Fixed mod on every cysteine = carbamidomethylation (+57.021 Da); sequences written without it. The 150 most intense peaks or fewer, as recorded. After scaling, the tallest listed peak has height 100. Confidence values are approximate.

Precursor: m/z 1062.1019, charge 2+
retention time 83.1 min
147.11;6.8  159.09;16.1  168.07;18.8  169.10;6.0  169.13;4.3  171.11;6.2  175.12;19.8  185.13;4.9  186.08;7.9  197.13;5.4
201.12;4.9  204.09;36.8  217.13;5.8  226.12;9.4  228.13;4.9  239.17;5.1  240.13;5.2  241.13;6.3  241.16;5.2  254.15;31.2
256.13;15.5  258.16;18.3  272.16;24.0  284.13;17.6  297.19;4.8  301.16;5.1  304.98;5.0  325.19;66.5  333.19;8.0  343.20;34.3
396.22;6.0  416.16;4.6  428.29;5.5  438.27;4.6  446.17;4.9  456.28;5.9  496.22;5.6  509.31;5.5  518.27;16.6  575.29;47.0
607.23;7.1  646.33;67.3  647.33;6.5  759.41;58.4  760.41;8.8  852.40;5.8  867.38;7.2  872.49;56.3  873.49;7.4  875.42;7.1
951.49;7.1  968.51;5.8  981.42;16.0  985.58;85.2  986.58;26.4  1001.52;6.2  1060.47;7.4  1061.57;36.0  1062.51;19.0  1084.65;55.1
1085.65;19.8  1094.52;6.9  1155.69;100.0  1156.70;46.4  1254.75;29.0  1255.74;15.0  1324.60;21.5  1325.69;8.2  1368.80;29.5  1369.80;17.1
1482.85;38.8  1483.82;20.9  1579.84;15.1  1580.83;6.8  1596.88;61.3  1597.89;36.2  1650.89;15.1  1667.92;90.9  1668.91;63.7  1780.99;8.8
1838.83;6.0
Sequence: GLTAIANNNVAVLLLAGGQGTR, probability 99%
Elemental formula: C91H159N29O29; Calculated monoisotopic mass: 2122.1859 Da; Precursor mass error: +1.6 ppm; Bond coverage: 18 of 21; Source protein: UDP-N-acetylglucosamine diphosphorylase (DPMN_012763, A0A9D4N328); Protein positions: 123-144; Taxon: Dreissena polymorpha
Annotated peaks:
* 171.11 = b2
* 175.12 = y1
* 185.13 = internal AI
* 254.15 = b3-H2O
* 258.16 = y2-H2O
* 272.16 = b3
* 325.19 = b4-H2O
* 333.19 = y3
* 343.20 = b4
* 428.29 = a5
* 438.27 = b5-H2O
* 456.28 = b5
* 509.31 = b6-H2O
* 518.27 = y5
* 575.29 = y6
* 646.33 = y7
* 647.33 = y7 iso1
* 759.41 = y8
* 760.41 = y8 iso1
* 872.49 = y9
* 873.49 = y9 iso1
* 951.49 = b10-NH3
* 968.51 = b10
* 985.58 = y10
* 986.58 = y10 iso1
* 1084.65 = y11
* 1085.65 = y11 iso1
* 1155.69 = y12
* 1156.70 = y12 iso1
* 1254.75 = y13
* 1368.80 = y14
* 1369.80 = y14 iso1
* 1482.85 = y15
* 1579.84 = y16-NH3
* 1580.83 = y16-NH3 iso1
* 1596.88 = y16
* 1597.89 = y16 iso1
* 1650.89 = y17-NH3
* 1667.92 = y17
* 1668.91 = y17 iso1
* 1780.99 = y18
Apparently also in the isolation window: WVPASCVETINFLCYHAG, charge 2, m/z 1062.49; its peaks: y3 284.13, y5 607.23, y7 867.38, y8 981.42, y11 1324.60, y16 1838.83

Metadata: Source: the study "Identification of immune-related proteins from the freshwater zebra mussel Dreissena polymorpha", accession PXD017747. Organism(s): Dreissena polymorpha. Proteolysis was carried out with trypsin. MS instrument: Q Exactive HF.